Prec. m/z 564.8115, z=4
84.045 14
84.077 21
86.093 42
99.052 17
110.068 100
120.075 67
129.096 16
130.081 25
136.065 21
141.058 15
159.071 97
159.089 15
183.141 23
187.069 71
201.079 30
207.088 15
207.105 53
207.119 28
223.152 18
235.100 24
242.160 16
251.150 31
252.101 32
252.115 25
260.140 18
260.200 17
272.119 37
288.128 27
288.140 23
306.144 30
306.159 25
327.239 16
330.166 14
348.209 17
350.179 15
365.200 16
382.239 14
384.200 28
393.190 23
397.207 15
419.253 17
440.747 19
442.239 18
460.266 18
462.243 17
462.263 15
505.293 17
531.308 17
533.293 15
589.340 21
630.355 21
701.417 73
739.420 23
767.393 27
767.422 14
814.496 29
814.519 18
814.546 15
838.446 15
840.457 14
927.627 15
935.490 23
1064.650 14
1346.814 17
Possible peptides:
* DAASFAPLHNPAHLIGIAEALK (prob. 90%)
Precursor mass error: +4.7 ppm; Matched intensity: 21%; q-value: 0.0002; Measured neutral mass: 2255.217 Da
Ions assigned: immonium H (110.068), b2 (187.069), y2 (260.200), y4 (460.266), y5 (531.308), y7 (701.417), y8 (814.496), y10 (1064.650)

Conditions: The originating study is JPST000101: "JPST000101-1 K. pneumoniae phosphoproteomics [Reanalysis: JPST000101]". Source organism: Klebsiella pneumoniae. Recorded for this sample: extract: phosphopeptide enrichment. Proteolysis: trypsin. Data were collected on TripleTOF 5600.